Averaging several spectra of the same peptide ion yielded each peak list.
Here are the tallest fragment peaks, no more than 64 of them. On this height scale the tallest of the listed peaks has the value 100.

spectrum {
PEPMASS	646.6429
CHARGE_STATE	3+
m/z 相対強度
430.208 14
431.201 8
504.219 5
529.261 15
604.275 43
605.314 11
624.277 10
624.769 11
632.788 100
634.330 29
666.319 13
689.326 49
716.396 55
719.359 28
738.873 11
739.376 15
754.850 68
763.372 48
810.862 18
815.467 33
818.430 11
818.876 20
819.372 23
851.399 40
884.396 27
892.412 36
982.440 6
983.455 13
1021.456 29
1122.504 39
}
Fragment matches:
| m/z | ion |
|---|---|
| 529.26 | y5 |
| 666.32 | y6 |
| 851.40 | y8 |
| 982.44 | y9 |
| 604.28 | y11(2+) |
| 632.79 | y12(2+) |
| 689.33 | y13(2+) |
| 754.85 | y14(2+) |
| 818.88 | y15(2+) |
| 884.40 | y16(2+) |
| 430.21 | b4 |
| 624.28 | y12-NH3(2+) |
| 504.22 | internal-MQML |
| 624.77 | y12-NH3(2+) isotope |
| 819.37 | y15(2+) isotope |
Top candidate: AVMQMLGPQMGQHEGAPR (high)
Modified residues: none
Calculated monoisotopic mass: 1936.9070 Da
Explained intensity: 54%
Cleavages seen: 10 of 17
Order not shown by the fragments: A1-V2, P8-Q9, G11-Q12, E14-R18

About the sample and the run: The sample was taken from Zea mays. The fragments were produced by CID.